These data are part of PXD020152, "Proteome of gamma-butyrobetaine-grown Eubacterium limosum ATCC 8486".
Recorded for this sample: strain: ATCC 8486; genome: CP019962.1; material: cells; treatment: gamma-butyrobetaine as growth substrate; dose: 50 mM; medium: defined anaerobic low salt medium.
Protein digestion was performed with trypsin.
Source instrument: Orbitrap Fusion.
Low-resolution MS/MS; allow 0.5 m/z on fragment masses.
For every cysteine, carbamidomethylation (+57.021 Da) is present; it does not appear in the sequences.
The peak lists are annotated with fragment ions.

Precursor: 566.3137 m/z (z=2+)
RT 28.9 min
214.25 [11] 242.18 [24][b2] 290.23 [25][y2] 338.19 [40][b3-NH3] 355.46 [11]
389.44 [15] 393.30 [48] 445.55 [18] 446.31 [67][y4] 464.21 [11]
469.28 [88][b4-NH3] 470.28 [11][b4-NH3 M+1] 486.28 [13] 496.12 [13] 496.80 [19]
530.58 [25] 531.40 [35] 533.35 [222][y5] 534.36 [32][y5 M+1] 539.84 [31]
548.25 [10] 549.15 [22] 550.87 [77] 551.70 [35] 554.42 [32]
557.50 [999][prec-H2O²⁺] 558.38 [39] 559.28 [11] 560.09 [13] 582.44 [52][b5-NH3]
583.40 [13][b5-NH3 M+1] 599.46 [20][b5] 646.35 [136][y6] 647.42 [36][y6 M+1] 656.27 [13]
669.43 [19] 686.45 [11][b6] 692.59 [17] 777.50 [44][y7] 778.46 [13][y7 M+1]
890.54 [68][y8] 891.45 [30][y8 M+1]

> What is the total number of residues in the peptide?
Peptide length = 10 residues.

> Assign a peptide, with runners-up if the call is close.
1) QILMISGVDR (near certain, 99%)

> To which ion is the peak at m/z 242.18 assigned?
m/z 242.18 is b2: the first 2 residues (QI), charge 1+.

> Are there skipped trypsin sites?
None present.